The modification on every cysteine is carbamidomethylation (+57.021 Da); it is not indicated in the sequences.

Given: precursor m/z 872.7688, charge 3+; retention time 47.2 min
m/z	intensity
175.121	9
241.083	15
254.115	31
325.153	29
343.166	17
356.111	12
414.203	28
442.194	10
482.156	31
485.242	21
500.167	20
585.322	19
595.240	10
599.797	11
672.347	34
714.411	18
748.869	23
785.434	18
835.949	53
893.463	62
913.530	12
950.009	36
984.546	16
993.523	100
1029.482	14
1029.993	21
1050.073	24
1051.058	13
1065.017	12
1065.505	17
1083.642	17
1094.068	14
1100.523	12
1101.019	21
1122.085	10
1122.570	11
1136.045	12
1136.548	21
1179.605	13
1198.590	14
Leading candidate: EEDGSLSLDGADSTGVVAKLSPANQR
Estimated confidence: 0.99
Cleavages seen: 15 of 25 | Protein match: Transcription intermediary factor 1-beta (TRIM28, Q13263) | Protein positions: 677-702 | Residues whose order the peaks leave open: G4-S5, G10-D12, S13-V16, V17-A18, A23-Q25
Ion assignments: y20^2 (993.523) | y18^2 (893.463) | y17^2 (835.949) | y19^2 (950.009) | y6 (672.347) | y21^2 (1050.073) | b5-H2O (500.167) | y5 (585.322) | y7 (785.434) | y14^2 (714.411) | y10 (1083.642) | b2-H2O (241.083) | y24^2 (1179.605) | b22^2 (1065.017) | b3-H2O (356.111) | y8 (913.530) | y23^2 (1122.085) | y1 (175.121)

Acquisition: The origin of the sample is Homo sapiens. The enzyme used for digestion was trypsin. MS/MS fragmentation: HCD.